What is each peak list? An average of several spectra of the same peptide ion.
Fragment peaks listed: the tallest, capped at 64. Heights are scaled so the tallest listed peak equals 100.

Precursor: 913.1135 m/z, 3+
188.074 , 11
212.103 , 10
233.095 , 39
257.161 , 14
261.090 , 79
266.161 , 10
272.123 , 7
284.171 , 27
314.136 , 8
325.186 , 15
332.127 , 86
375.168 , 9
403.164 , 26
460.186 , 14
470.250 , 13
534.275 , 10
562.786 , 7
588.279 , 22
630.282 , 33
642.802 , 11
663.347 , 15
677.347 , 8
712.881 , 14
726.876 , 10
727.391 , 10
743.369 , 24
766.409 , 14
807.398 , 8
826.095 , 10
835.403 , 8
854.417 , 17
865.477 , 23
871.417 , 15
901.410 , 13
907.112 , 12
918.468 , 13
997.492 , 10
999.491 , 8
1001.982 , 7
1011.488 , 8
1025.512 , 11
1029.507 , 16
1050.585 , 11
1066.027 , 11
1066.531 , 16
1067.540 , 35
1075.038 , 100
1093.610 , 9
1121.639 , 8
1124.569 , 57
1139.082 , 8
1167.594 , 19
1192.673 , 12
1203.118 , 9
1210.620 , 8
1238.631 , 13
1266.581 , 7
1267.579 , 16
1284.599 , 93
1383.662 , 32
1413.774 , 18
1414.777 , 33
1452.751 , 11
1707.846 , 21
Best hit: MEAAGKPTN[+0.9840]KPN[+0.9840]LVC[+57.0215]GPVQIC[+57.0215]WHK
Certainty: almost certain, 99%
Monoisotopic mass: 2736.3186 Da | Intensity explained: 60% | Backbone bonds with an ion: 16 of 23 | Order not fixed by the main ion series: M1-E2, P7-N9, P11-L13, P17-V18, H23-K24
Fragment assignments: y10 = 1284.599; b3 = 332.127; b2 = 261.090; y9 = 1124.569; a2 = 233.095; y8 = 1067.540; y4 = 630.282; y11 = 1383.662; y2 = 284.171; b4 = 403.164; y5 = 743.369; b6 = 588.279; y18-H2O++ = 1066.531; y10-NH3 = 1267.579; b10 = 1029.507; y6 = 871.417; int(PVQ) = 325.186; b5 = 460.186; int(AGK) = 257.161; b9 = 901.410; y3 = 470.250; parent-H2O+++ = 907.112; y10++ = 642.802; y2-H2O = 266.161; y8++ = 534.275; a4 = 375.168; b10-H2O = 1011.488; int(PTN[+0.9840]) = 314.136; int(EAA) = 272.123; y9++ = 562.786

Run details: Source organism: Escherichia coli. Fragmentation technique: HCD.